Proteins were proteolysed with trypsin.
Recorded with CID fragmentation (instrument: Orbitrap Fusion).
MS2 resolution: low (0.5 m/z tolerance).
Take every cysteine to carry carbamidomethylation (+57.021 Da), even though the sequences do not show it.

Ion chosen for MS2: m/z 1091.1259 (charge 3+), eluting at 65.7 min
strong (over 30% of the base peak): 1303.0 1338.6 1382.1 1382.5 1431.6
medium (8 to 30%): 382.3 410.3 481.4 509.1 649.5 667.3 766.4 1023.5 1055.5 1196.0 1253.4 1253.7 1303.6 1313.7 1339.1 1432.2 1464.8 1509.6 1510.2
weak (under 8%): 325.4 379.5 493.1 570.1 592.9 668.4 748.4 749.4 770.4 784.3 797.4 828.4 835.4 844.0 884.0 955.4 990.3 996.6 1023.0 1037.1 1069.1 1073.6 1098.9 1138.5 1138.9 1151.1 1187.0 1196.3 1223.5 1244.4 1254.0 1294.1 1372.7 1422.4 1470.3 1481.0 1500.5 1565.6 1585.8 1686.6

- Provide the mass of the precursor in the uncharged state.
  With 1.00728 as the proton mass, (m/z − 1.00728) × 3 = 3270.356 Da.

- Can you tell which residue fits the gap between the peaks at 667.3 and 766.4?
  Gap 99.1: valine (V), residue mass 99.1.

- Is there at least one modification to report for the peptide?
  No, none to report.

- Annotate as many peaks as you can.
  y7+ 797.4
y9+ 1055.5
y10++ 592.9
y11+ 1313.7
y14++ 844.0
y17++ 1023.5
y19++ 1138.5
y20++ 1196.0
y21++ 1253.4
y23++ 1338.6
y24++ 1382.1
y25++ 1431.6
y26++ 1481.0
y27++ 1509.6
b5+ 410.3
b8+ 667.3
b9+ 766.4
b11+ 996.6
b16+ 1585.8
y20-H2O++ 1187.0
y21-H2O++ 1244.4
b9-H2O+ 748.4
b16-H2O++ 784.3
a5+ 382.3
y22++ or b24++ 1303.0

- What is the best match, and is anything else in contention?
  GPVGVVSAVDDDDDEDEEDEEEEEPQKPAK
Estimated probability: 99%

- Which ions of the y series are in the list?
  y7, y9, y10, y11, y14, y17, y19, y20, y21, y23, y24, y25, y26 and y27.

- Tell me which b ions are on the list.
  b5, b8, b9, b11 and b16.

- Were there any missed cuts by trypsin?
  Zero missed sites.

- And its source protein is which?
  Uncharacterized protein (AB1Y20_017136, A0AB34IBT8), residues 688 to 717.